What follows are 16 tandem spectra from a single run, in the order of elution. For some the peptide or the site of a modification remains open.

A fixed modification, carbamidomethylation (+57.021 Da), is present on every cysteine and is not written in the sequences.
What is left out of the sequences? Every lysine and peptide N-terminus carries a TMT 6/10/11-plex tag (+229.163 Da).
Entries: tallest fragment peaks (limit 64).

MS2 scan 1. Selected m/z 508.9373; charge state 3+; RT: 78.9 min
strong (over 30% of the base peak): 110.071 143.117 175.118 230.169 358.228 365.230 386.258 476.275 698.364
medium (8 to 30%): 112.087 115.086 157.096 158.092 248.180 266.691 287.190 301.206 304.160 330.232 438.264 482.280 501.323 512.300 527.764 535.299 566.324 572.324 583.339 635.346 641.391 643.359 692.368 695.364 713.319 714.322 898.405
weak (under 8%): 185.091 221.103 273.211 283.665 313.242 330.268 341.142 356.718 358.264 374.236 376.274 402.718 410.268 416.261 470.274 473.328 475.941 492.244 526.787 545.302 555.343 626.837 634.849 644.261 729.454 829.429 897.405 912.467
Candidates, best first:
1) AHQEHFEQIR picked at isotope +1 | 99%
Monoisotopic mass: 1522.7844 Da
Peak identities: 230.169 = whole tag | 110.071 = Imm-H | 175.118 = y1+ | 438.264 = b2+ | 692.368 = y5+ | 301.206 = b1+ | 112.087 = Imm-R-NH3 | 158.092 = y1-NH3+ | 695.364 = b4+ | 566.324 = b3+ | 416.261 = y3+ | 829.429 = y6+ | 410.268 = a2+ | 283.665 = b3++ | 273.211 = a1+ | 545.302 = y4+

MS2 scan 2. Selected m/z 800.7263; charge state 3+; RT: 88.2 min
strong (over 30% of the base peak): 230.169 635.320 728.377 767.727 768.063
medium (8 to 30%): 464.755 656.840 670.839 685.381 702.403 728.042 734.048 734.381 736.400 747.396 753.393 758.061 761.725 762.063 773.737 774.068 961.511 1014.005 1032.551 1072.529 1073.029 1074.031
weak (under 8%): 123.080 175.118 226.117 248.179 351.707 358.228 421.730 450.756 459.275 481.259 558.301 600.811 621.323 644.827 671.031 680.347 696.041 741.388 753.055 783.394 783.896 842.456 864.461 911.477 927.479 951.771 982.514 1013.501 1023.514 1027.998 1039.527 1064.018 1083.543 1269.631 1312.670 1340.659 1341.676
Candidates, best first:
1) QTSRPEAGSGS(ph)APQSKGDT picked at isotope +1 | 90%
2) QTSRPEAGS(ph)GSAPQSKGDT picked at isotope +1 | 5%
Monoisotopic mass: 2398.1531 Da
Peak identities (best match): 768.063 = p-H3PO4+++ iso1 | 230.169 = whole tag | 767.727 = p-H3PO4+++ | 635.320 = b11-H3PO4++ | 961.511 = y7+ | 1074.031 = b17-H2O++ | 736.400 = y5+ | 685.381 = b4-NH3+ | 670.839 = b12-H3PO4++ | 702.403 = b4+ | 464.755 = b6++ | 1032.551 = y8+ | 842.456 = int. PQSKGD | 358.228 = b1+ | 600.811 = b10++ | 481.259 = y7++ | 783.896 = b14-H3PO4++ iso1 | 351.707 = b4++ | 911.477 = b6-NH3+ | 982.514 = b7-NH3+ | 864.461 = y6+ | 459.275 = b2+ | 783.394 = b14-H3PO4++ | 1269.631 = b11-H3PO4+ | 1039.527 = b8-NH3+

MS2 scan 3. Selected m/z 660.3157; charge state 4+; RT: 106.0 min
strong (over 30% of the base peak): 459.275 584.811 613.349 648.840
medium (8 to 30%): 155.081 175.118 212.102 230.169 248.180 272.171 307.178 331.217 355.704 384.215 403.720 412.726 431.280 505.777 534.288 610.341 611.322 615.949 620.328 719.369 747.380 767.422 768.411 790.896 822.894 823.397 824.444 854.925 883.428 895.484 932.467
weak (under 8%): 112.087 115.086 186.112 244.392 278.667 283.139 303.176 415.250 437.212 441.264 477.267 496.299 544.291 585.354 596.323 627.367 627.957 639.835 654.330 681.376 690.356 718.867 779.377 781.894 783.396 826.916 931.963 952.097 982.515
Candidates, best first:
1) TQPGPGGASGGM(ox)GATGGPASAGGS(ph)LRR picked at isotope +1 | 85%
2) TQPGPGGASGGM(ox)GATGGPAS(ph)AGGSLRR picked at isotope +1 | 10%
Monoisotopic mass: 2636.2329 Da
Peak identities (best match): 459.275 = b2+ | 613.349 = b4+ | 584.811 = y13-H3PO4++ | 648.840 = y15-H3PO4++ | 534.288 = y12-H3PO4++ | 175.118 = y1+ | 620.328 = y14-H3PO4++ | 331.217 = b1+ | 824.444 = b7+ | 230.169 = whole tag | 212.102 = int. GPG | 155.081 = int. PG | 823.397 = y19-H3PO4++ iso1 | 895.484 = b8+ | 767.422 = b6+ | 505.777 = y11-H3PO4++ | 822.894 = y19-H3PO4++ | 431.280 = a2+ | 585.354 = a4+ | 477.267 = y10-H3PO4++ | 596.323 = b4-NH3+ | 112.087 = Imm-R-NH3 | 283.139 = int. QPG | 441.264 = b2-H2O+ | 779.377 = y18-H3PO4++ | 627.367 = y6-H3PO4+ | 982.515 = b9+ | 437.212 = int. PGPGGA

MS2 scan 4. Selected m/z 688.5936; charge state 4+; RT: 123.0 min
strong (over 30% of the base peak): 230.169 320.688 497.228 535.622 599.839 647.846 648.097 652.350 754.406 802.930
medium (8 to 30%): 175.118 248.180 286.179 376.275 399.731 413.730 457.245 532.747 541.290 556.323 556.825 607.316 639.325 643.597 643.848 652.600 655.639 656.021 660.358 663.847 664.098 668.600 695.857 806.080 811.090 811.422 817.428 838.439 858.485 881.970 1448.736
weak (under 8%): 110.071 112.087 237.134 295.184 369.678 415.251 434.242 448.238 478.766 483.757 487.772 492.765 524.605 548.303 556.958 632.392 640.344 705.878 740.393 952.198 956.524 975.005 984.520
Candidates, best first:
1) ANRS(ph)WSAPPM(ox)ESPRPEQQK picked at isotope +1 | 99%
Monoisotopic mass: 2749.3413 Da
Peak identities: 230.169 = whole tag | 599.839 = y8++ | 320.688 = b4-H3PO4++ | 497.228 = b6-H2O++ | 858.485 = y5+ | 664.098 = p-H3PO4++++ iso1 | 376.275 = y1+ | 532.747 = b7-H2O++ | 286.179 = b3++ | 663.847 = p-H3PO4++++ | 413.730 = b5-H3PO4++ | 457.245 = b6-H3PO4++ | 541.290 = b8-H3PO4++ | 556.825 = y7++ iso1 | 556.323 = y7++ | 369.678 = b4++ | 524.605 = y11+++ | 492.765 = b7-H3PO4++ | 632.392 = y3+ | 415.251 = b2+ | 984.520 = b7-H3PO4+ | 556.958 = y12+++ | 112.087 = Imm-R-NH3

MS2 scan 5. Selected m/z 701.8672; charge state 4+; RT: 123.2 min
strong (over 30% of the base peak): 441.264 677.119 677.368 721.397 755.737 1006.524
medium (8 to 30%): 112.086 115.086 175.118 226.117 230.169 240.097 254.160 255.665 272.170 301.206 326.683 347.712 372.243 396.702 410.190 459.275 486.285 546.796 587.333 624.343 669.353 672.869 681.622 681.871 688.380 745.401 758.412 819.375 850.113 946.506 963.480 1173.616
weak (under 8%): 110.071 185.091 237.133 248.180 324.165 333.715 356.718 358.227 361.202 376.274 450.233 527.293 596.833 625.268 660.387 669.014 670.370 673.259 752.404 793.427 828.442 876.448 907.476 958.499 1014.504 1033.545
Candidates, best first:
1) AAS(ph)PRPTASAAPSRPLSAATTAASQR picked at isotope +1 | 90%
Monoisotopic mass: 2802.4341 Da
Peak identities: 441.264 = b3-H3PO4+ | 755.737 = y23+++ | 677.368 = p-H3PO4++++ iso1 | 1006.524 = y21++ | 677.119 = p-H3PO4++++ | 175.118 = y1+ | 347.712 = b5-H3PO4++ | 254.160 = int. PR | 230.169 = whole tag | 1173.616 = y12+ | 301.206 = b1+ | 396.702 = b5++ | 372.243 = b2+ | 112.086 = Imm-R-NH3 | 963.480 = y10+ | 596.833 = b11-H3PO4++ | 907.476 = y19++ | 185.091 = int. PS | 828.442 = y17++ | 876.448 = y9+

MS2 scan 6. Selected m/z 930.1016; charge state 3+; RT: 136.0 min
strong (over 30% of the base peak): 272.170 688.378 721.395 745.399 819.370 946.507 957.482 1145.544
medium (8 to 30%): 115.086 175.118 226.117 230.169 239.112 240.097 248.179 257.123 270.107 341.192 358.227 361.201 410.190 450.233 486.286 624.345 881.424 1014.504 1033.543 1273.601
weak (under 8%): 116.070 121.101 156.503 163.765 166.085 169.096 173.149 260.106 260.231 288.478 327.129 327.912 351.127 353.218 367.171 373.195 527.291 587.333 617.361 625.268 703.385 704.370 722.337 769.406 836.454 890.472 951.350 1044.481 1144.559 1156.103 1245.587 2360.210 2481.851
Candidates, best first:
1) QQTTGPN(deam)GMQQQQSPQPPS(ph)VSPR | 90%
Monoisotopic mass: 2787.2850 Da; Mass error: -0.7 ppm
Peak identities: 721.395 = y7-H3PO4+ | 272.170 = y2+ | 957.482 = b7+ | 946.507 = y9-H3PO4+ | 745.399 = b5+ | 819.370 = y7+ | 688.378 = b4+ | 1145.544 = b9+ | 1014.504 = b8+ | 230.169 = whole tag | 624.345 = y6-H3PO4+ | 486.286 = b2+ | 226.117 = int. PQ | 175.118 = y1+ | 361.201 = y7-H3PO4++ | 1273.601 = b10+ | 341.192 = y3-H2O+ | 358.227 = b1+ | 1033.543 = y10-H3PO4+ | 257.123 = int. QQ | 270.107 = int. GPN(deam) | 410.190 = y7++ | 527.291 = y5-H3PO4+ | 1044.481 = y9+ | 587.333 = b3+ | 625.268 = y5+ | 327.129 = int. GPN(deam)G | 260.106 = int. MQ

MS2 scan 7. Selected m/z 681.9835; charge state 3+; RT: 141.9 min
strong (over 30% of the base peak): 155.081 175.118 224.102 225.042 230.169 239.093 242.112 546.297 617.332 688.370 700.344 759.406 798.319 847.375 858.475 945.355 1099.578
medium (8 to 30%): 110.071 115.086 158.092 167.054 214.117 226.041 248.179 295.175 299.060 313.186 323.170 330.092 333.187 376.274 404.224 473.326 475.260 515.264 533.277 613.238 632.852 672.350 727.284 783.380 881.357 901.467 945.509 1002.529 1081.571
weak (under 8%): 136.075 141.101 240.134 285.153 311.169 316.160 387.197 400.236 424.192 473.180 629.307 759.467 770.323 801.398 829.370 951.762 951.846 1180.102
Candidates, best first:
1) T(ph)SN(deam)GGAM(ox)PGSVAAAAAAGTR | 90%
Monoisotopic mass: 2042.9295 Da; Mass error: -0.4 ppm
Peak identities: 798.319 = b6+ | 759.406 = y9+ | 688.370 = y8+ | 945.355 = b7+ | 224.102 = int. PGS-H2O | 1099.578 = y13+ | 230.169 = whole tag | 617.332 = y7+ | 546.297 = y6+ | 242.112 = int. PGS | 700.344 = b6-H3PO4+ | 175.118 = y1+ | 155.081 = int. PG | 858.475 = y10+ | 847.375 = b7-H3PO4+ | 613.238 = b3+ | 214.117 = int. AAA | 727.284 = b5+ | 945.509 = y11+ | 1002.529 = y12+ | 475.260 = y5+ | 515.264 = b3-H3PO4+ | 1081.571 = y13-H2O+ | 313.186 = int. VAAA | 333.187 = y3+ | 404.224 = y4+ | 881.357 = b7-CH4SO+ | 158.092 = y1-NH3+ | 400.236 = b2-H3PO4+ | 629.307 = b5-H3PO4+ | 770.323 = a6+ | 285.153 = int. AAAA | 387.197 = y4-NH3+ | 316.160 = y3-NH3+

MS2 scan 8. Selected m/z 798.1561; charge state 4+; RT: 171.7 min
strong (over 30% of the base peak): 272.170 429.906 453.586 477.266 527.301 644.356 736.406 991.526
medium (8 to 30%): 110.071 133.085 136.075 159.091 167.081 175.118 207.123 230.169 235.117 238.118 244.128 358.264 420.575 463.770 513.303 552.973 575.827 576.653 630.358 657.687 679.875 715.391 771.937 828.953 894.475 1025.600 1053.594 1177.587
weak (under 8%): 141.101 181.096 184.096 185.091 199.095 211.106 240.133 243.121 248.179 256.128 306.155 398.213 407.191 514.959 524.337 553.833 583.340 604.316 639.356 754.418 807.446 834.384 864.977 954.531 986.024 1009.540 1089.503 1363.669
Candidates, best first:
1) NRPGTAGAVPHAALNAWGEPSAPAAVGS(ph)PR picked at isotope +1 | 99%
Monoisotopic mass: 3187.5879 Da
Peak identities: 527.301 = b9++ | 429.906 = b11+++ | 272.170 = y2+ | 991.526 = y11-H3PO4+ | 453.586 = b12+++ | 644.356 = b11++ | 477.266 = b13+++ | 736.406 = y8-H3PO4+ | 1053.594 = b9+ | 679.875 = b12++ | 552.973 = b15+++ | 575.827 = b10++ | 576.653 = b16+++ | 1025.600 = a9+ | 1177.587 = y13-H3PO4+ | 235.117 = int. PH | 175.118 = y1+ | 828.953 = b15++ | 167.081 = int. PS-H2O | 110.071 = Imm-H | 159.091 = Imm-W | 715.391 = b13++ | 207.123 = int. PH-CO | 238.118 = int. PGT-H2O | 230.169 = whole tag | 657.687 = b18+++ | 894.475 = y10-H3PO4+ | 771.937 = b14++ | 398.213 = y4-H3PO4+ | 514.959 = b14+++ | 240.133 = int. APA | 1363.669 = y14-H3PO4+ | 834.384 = y8+ | 185.091 = int. PS | 639.356 = y7-H3PO4+ | 986.024 = b18++ | 306.155 = int. PHA | 954.531 = b8+ | 807.446 = y9-H3PO4+ | 604.316 = int. PHAALN | 256.128 = int. PGT | 1089.503 = y11+

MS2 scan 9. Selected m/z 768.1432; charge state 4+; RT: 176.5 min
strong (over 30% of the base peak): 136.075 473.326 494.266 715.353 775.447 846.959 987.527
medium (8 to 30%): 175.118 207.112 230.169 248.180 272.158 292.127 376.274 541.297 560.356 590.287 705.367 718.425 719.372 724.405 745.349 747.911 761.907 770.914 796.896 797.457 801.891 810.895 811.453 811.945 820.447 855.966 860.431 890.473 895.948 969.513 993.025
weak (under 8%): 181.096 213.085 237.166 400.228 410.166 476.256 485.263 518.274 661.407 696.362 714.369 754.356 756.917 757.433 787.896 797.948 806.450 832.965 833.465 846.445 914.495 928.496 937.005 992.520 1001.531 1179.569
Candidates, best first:
1) SSNQS(ph)PLRPGSSLVAYQPN(deam)GGTSPK picked at isotope +1 | 90%
Monoisotopic mass: 3067.5381 Da
Peak identities: 473.326 = y2+ | 136.075 = Imm-Y | 494.266 = y8++ | 987.527 = y8+ | 715.353 = b5-H3PO4+ | 846.959 = b15-H3PO4++ | 775.447 = y6+ | 230.169 = whole tag | 376.274 = y1+ | 890.473 = y7+ | 761.907 = b13-H3PO4++ | 560.356 = y3+ | 860.431 = b14++ | 810.895 = b13++ | 590.287 = b8++ | 745.349 = b12-H2O++ | 801.891 = b13-H2O++ | 895.948 = b15++ | 969.513 = y8-H2O+ | 705.367 = b12-H3PO4++ | 718.425 = y5+ | 993.025 = b17-H3PO4++ iso1 | 541.297 = b8-H3PO4++ | 292.127 = int. YQ | 992.520 = b17-H3PO4++ | 237.166 = y2++ | 661.407 = y4+ | 928.496 = b16-H3PO4++ | 754.356 = b12++ | 213.085 = int. PN(deam) | 757.433 = y6-H2O+ | 485.263 = y8-H2O++ | 1179.569 = b8+ | 518.274 = b3+

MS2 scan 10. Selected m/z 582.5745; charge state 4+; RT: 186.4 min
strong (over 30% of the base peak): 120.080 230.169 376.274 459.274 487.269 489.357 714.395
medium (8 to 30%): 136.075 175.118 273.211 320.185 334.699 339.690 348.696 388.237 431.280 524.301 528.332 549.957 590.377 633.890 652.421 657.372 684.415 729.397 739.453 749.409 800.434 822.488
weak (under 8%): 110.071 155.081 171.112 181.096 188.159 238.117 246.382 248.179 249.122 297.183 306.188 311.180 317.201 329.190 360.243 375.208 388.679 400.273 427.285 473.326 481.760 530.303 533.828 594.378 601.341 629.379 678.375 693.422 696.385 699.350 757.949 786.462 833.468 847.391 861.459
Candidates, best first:
1) SAAPTGFTSKT(ph)SYLK picked at isotope +1 | 80%
2) SAAPTGFTS(ph)KTSYLK picked at isotope +1 | 10%
3) SAAPTGFTSKTS(ph)YLK picked at isotope +1 | 10%
Peak identities (best match): 459.274 = b3+ | 230.169 = whole tag | 120.080 = Imm-F | 376.274 = y1+ | 489.357 = y2+ | 714.395 = b6+ | 388.237 = b2+ | 633.890 = y7-H3PO4++ | 136.075 = Imm-Y | 684.415 = y8-H3PO4++ | 652.421 = y3+ | 657.372 = b5+ | 822.488 = y5-H3PO4+ | 739.453 = y4+ | 431.280 = a3+ | 590.377 = y6-H3PO4++ | 317.201 = b1+ | 833.468 = a7+ | 696.385 = b6-H2O+ | 629.379 = a5+ | 786.462 = y10-H3PO4++ | 360.243 = a2+ | 757.949 = y9-H3PO4++ | 861.459 = b7+ | 249.122 = int. FT

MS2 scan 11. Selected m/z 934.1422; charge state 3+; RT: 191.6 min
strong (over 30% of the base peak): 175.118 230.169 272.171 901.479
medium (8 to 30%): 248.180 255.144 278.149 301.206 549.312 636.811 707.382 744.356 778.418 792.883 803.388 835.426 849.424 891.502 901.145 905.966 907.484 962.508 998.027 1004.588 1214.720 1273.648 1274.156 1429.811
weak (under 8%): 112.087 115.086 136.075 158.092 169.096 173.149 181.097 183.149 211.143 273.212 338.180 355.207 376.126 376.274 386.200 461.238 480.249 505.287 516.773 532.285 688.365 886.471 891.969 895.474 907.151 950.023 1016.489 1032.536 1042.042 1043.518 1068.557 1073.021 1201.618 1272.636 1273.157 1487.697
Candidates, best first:
1) ACAGVDRTPDTNPLLLASAPPT(ph)PR picked at isotope +1 | 98%
Monoisotopic mass: 2798.3989 Da
Peak identities: 272.171 = y2+ | 901.479 = p-H3PO4+++ iso1 | 230.169 = whole tag | 175.118 = y1+ | 636.811 = b10++ | 901.145 = p-H3PO4+++ | 905.966 = b15++ | 849.424 = b14++ | 744.356 = b12++ | 891.502 = y9-H3PO4+ | 803.388 = b6+ | 962.508 = b16++ | 301.206 = b1+ | 792.883 = b13++ | 549.312 = y5-H3PO4+ | 778.418 = y8-H3PO4+ | 1429.811 = y14-H3PO4+ | 1004.588 = y10-H3PO4+ | 255.144 = y2-NH3+ | 707.382 = y7-H3PO4+ | 998.027 = b17++ | 1214.720 = y12-H3PO4+ | 273.212 = a1+ | 1043.518 = b8-NH3+ | 1032.536 = b18-H2O++ | 211.143 = int. PL | 112.087 = Imm-R-NH3 | 950.023 = y18-H3PO4++ | 355.207 = y3-H3PO4+ | 1068.557 = b19-NH3++ | 169.096 = int. AP | 1487.697 = b12+ | 480.249 = b7++ | 183.149 = int. PL-CO | 376.126 = int. PPT(ph) | 158.092 = y1-NH3+ | 461.238 = b2+ | 688.365 = b5+

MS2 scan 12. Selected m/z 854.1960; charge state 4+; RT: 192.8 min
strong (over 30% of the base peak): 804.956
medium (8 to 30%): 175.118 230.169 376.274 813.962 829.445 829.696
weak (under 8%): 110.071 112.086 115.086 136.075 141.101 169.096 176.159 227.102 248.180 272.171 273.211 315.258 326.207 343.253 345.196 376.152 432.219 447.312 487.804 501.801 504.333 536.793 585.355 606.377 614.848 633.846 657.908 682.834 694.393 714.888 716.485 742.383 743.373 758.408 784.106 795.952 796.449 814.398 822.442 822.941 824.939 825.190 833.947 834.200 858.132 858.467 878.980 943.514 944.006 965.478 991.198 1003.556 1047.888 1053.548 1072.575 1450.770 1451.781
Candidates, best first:
1) DGVGSKPEWTQLEPLPRPGS(ph)PVNAADR picked at isotope +2 | 90%
Monoisotopic mass: 3410.7390 Da
Peak identities: 230.169 = whole tag | 175.118 = y1+ | 345.196 = b1+ | 432.219 = y4+ | 501.801 = b6++ | 822.941 = b11++ iso1 | 742.383 = y7+ | 714.888 = y14-H3PO4++ | 614.848 = b8++ | 822.442 = b11++ | 112.086 = Imm-R-NH3 | 965.478 = y10-H3PO4+ | 758.408 = b10++ | 878.980 = b12++

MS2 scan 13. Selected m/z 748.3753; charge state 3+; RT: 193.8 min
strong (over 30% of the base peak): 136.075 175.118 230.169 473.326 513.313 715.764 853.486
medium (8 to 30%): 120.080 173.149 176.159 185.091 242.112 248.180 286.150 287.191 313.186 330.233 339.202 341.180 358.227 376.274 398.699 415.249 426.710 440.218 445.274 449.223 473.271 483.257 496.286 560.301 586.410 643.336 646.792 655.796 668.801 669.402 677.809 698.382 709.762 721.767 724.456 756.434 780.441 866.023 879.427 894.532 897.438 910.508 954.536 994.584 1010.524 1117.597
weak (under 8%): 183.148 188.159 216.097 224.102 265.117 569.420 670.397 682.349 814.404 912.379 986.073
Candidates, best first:
1) GWST(ph)GNTLYTPSGVPIQR | 95%
Monoisotopic mass: 2242.0986 Da; Mass error: +2.4 ppm
Peak identities: 230.169 = whole tag | 853.486 = y8+ | 136.075 = Imm-Y | 513.313 = y4+ | 175.118 = y1+ | 473.271 = b2+ | 756.434 = y7+ | 1117.597 = y10+ | 643.336 = b4-H3PO4+ | 954.536 = y9+ | 496.286 = y4-NH3+ | 669.402 = y6+ | 286.150 = y2-NH3+ | 287.191 = b1+ | 560.301 = b3+ | 242.112 = int. PSG | 341.180 = int. PSGV | 445.274 = a2+ | 339.202 = int. PIQ | 224.102 = int. PSG-H2O | 814.404 = b6-H3PO4+ | 912.379 = b6+

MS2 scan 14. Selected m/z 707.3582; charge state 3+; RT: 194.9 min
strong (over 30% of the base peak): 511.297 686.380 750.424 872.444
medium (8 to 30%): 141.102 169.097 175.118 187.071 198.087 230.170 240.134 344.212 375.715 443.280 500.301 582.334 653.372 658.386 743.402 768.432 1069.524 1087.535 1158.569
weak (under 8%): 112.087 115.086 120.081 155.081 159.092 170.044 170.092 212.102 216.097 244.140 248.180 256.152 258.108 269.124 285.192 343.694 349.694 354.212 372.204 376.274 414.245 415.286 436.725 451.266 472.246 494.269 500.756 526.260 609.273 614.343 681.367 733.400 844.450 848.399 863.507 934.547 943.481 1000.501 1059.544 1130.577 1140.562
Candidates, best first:
1) NVGWGEAGSALPAAPGLS(ph)R picked at isotope +1 | 99%
Monoisotopic mass: 2118.0462 Da
Peak identities: 750.424 = y8-H3PO4+ | 872.444 = b6+ | 511.297 = y5-H3PO4+ | 686.380 = b4+ | 500.301 = b3+ | 743.402 = b5+ | 169.097 = int. PA | 187.071 = int. GE | 198.087 = int. AGS-H2O | 1069.524 = b9-H2O+ | 230.170 = whole tag | 443.280 = b2+ | 582.334 = y6-H3PO4+ | 240.134 = int. PAA | 141.102 = int. PA-CO | 658.386 = a4+ | 653.372 = y7-H3PO4+ | 1087.535 = b9+ | 344.212 = b1+ | 175.118 = y1+ | 1158.569 = b10+ | 375.715 = y8-H3PO4++ | 943.481 = b7+ | 863.507 = y9-H3PO4+ | 1000.501 = b8+ | 848.399 = y8+ | 844.450 = a6+ | 159.092 = Imm-W | 415.286 = a2+ | 609.273 = y5+ | 414.245 = y4-H3PO4+ | 1059.544 = a9+ | 258.108 = int. GEA | 1140.562 = b10-H2O+ | 155.081 = int. PG | 1130.577 = a10+ | 472.246 = y9-H2O++ | 216.097 = int. AGS | 256.152 = y5-H3PO4++ | 112.087 = Imm-R-NH3 | 244.140 = y2-H3PO4+ | 934.547 = y10-H3PO4+

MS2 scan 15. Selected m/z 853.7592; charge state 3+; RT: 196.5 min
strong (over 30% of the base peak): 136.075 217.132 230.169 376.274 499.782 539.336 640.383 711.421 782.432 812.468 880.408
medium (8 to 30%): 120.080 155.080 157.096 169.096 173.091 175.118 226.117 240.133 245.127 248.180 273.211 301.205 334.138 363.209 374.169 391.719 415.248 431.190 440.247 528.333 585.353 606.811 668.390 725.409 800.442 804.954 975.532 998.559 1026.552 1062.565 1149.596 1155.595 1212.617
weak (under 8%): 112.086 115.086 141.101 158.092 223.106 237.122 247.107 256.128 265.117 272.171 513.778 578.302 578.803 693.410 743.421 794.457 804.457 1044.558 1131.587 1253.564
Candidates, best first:
1) ANLGT(ph)GGPFEGVSSYTATYK picked at isotope +1 | 99%
Monoisotopic mass: 2557.2507 Da
Peak identities: 376.274 = y1+ | 782.432 = b7-H3PO4+ | 230.169 = whole tag | 539.336 = y2+ | 880.408 = b7+ | 640.383 = y3+ | 136.075 = Imm-Y | 217.132 = int. PF-CO | 812.468 = y5+ | 711.421 = y4+ | 668.390 = b5-H3PO4+ | 725.409 = b6-H3PO4+ | 431.190 = int. GPFE | 374.169 = int. PFE | 585.353 = b4+ | 245.127 = int. PF | 415.248 = b2+ | 120.080 = Imm-F | 528.333 = b3+ | 1149.596 = y8+ | 975.532 = y6+ | 1212.617 = b11-H3PO4+ | 334.138 = int. FEG | 1155.595 = b10-H3PO4+ | 1026.552 = b9-H3PO4+ | 273.211 = a1+ | 301.205 = b1+ | 1062.565 = y7+ | 173.091 = int. TA | 157.096 = int. GV | 155.080 = int. GP | 265.117 = int. YT | 237.122 = int. YT-CO | 693.410 = y4-H2O+ | 1253.564 = b10+ | 247.107 = int. YT-H2O | 1131.587 = y8-H2O+ | 1044.558 = y7-H2O+ | 794.457 = y5-H2O+

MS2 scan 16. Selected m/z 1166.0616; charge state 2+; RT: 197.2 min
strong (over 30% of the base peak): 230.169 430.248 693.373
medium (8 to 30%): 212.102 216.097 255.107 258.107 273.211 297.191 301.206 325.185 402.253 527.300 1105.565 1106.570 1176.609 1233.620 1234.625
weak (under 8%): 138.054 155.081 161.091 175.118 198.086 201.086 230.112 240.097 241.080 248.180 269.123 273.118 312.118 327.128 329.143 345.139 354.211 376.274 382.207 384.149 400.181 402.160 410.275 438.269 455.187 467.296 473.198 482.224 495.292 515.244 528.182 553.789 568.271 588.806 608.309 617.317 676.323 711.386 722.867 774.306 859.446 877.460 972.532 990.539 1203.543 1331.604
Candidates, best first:
1) AEPPSPS(ph)LDAGPGGLLGSQEAA picked at isotope +1 | 75%
2) AEPPS(ph)PSLDAGPGGLLGSQEAA picked at isotope +1 | 10%
Peak identities (best match): 430.248 = b2+ | 693.373 = b5-H2O+ | 230.169 = whole tag | 301.206 = b1+ | 402.253 = a2+ | 527.300 = b3+ | 212.102 = int. GPG | 273.211 = a1+ | 216.097 = int. SQ | 325.185 = int. PGGL | 1105.565 = b9-H3PO4+ | 1106.570 = b9-H3PO4+ iso1 | 258.107 = int. QE | 1234.625 = b11-H3PO4+ iso1 | 1176.609 = b10-H3PO4+ | 1233.620 = b11-H3PO4+ | 255.107 = int. GSQ-H2O | 990.539 = b8-H3PO4+ | 495.292 = int. PGGLLG | 711.386 = b5+ | 155.081 = int. GP | 230.112 = int. QE-CO | 269.123 = int. GPGG | 438.269 = int. PGGLL | 327.128 = int. SQE-H2O | 402.160 = int. GSQE | 198.086 = int. SQ-H2O | 345.139 = int. SQE | 273.118 = int. GSQ | 400.181 = y4-H2O+ | 1203.543 = b9+ | 161.091 = y2+ | 1331.604 = b11+ | 877.460 = b7-H3PO4+ | 201.086 = int. EA | 329.143 = int. QEA | 240.097 = int. QE-H2O

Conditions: Species sampled: Chlamydomonas reinhardtii. The study asks how the kinase CDKL5 (LF5) is activated by LF2 and how its loss changes cilia in Chlamydomonas. Purified flagella from wild type and lf5 mutant cells, along with CDKL5 mutant and rescued strains, were compared by TMT-labelled proteomics and phosphoproteomics. Each run holds a TMT mix of several strains. Sample details: method: TMT 6-plex, Q Exactive Plus. Proteins were proteolysed with trypsin. Fragmentation was carried out by HCD.